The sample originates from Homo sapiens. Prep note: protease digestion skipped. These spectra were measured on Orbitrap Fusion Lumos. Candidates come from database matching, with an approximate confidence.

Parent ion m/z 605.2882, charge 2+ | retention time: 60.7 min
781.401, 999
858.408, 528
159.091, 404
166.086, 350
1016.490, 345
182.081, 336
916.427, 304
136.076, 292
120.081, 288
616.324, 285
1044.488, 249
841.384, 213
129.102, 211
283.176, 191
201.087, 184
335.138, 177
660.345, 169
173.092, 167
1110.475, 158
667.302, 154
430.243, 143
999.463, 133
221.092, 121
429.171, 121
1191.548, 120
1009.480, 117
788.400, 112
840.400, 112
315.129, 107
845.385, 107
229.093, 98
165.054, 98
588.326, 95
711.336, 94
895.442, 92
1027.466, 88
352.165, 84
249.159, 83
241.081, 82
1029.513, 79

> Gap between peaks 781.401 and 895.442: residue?
The spacing of 114.041 matches asparagine (N), whose residue mass is 114.043.

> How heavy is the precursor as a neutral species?
Neutral mass = 2 × (m/z − 1.00728) = 1208.562 Da.

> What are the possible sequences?
1) AENNPGKFWF (0.99)

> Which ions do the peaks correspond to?
immonium F (120.08), immonium W (159.09), y(1) (166.09), a(2) (173.09), b(2) (201.09), internal NN (229.09), internal PGK (283.18), b(3) (315.13), y(2) (352.17), b(4) (429.17), internal PGKF (430.24), internal PGKFW (616.32), b(7) (711.34), y(6) (781.40), b(8)-H2O (840.40), b(8)-NH3 (841.38), b(8) (858.41), y(7) (895.44), y(8) (1009.48), a(9) (1016.49), b(9)-NH3 (1027.47), b(9) (1044.49)

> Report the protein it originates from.
X-linked retinitis pigmentosa GTPase regulator (RPGR, Q92834), residues 23 to 32.

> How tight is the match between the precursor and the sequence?
Referenced to the computed m/z of 605.2880, the error is +0.3 ppm.

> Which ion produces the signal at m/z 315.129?
m/z 315.129 corresponds to b(3), i.e. the first 3 residues (AEN), charge 1+.